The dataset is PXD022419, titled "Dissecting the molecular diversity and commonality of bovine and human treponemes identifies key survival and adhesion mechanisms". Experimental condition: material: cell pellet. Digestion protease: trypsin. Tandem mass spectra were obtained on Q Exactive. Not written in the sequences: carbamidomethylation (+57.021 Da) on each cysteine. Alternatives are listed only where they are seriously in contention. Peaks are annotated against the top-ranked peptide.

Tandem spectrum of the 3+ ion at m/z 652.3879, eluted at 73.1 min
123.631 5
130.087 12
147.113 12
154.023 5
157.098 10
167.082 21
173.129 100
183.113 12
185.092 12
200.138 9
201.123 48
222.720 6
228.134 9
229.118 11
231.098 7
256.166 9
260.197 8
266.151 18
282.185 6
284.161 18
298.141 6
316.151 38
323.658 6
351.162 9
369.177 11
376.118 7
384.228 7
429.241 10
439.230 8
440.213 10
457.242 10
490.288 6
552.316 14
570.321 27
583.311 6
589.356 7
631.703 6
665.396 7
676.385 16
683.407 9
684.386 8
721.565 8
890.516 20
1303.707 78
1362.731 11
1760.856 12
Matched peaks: 147.113 [y1], 260.197 [y2], 490.288 [y4], 589.356 [y5], 676.385 [y6], 890.516 [y8], 228.134 [b2], 457.242 [b5], 570.321 [b6], 683.407 [b7], 130.087 [y1-NH3], 298.141 [b3-NH3], 369.177 [b4-NH3], 439.230 [b5-H2O], 440.213 [b5-NH3], 552.316 [b6-H2O], 665.396 [b7-H2O], 200.138 [a2], 256.166 [AAI internal], 266.151 [PSV-H2O internal], 284.161 [PSV internal]
Peptide call: QVSAAILPSVVTLSVTEIK - near certain
Molecular formula: C88H155N21O28; Mass error: +3.5 ppm; Bonds covered: 10 of 18; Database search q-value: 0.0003